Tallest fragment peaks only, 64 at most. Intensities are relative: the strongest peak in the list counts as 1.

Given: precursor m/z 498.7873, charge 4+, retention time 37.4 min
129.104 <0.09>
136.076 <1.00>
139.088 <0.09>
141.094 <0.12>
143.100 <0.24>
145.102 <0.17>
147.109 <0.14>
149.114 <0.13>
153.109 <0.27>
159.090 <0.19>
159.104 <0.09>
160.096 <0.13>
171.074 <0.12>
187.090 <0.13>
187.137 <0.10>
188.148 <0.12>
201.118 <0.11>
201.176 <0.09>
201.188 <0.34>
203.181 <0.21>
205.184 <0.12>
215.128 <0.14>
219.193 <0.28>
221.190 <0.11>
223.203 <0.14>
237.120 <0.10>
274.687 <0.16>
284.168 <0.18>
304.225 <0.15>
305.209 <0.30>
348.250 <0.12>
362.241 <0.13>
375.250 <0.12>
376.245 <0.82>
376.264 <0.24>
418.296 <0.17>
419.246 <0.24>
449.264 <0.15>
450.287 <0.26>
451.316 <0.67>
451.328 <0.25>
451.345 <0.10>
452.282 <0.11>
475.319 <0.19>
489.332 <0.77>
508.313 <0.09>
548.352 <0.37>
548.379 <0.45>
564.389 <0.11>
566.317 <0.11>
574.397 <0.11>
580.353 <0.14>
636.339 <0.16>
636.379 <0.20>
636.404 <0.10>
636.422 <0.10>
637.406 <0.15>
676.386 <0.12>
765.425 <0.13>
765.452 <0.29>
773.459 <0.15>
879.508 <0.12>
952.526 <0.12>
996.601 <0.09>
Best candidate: [iTRAQ8plex]-AIFENTLSTYPK[iTRAQ8plex], probability 0.95
PTMs: an iTRAQ 8-plex tag on the N-terminus and an iTRAQ 8-plex tag on K12 | Precursor mass error: +0.6 ppm | Share of listed intensity explained: 36% | Source protein: S1 motif domain-containing protein (PDCD11, A0ABI7VYH1) | Precursor neutral mass: 1991.120 Da | Residues whose order the peaks leave open: N5-Y10
Annotated peaks:
136.076: Imm-Y
274.687: y2++
305.209: tag ion
348.250: a1
376.245: b1
451.316: y1
489.332: b2
548.379: y2
636.404: b3
765.452: b4

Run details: Sample organism: Felis catus. Sample details: time: 7 days post-infection. For digestion, trypsin was used. The instrument was TripleTOF 5600.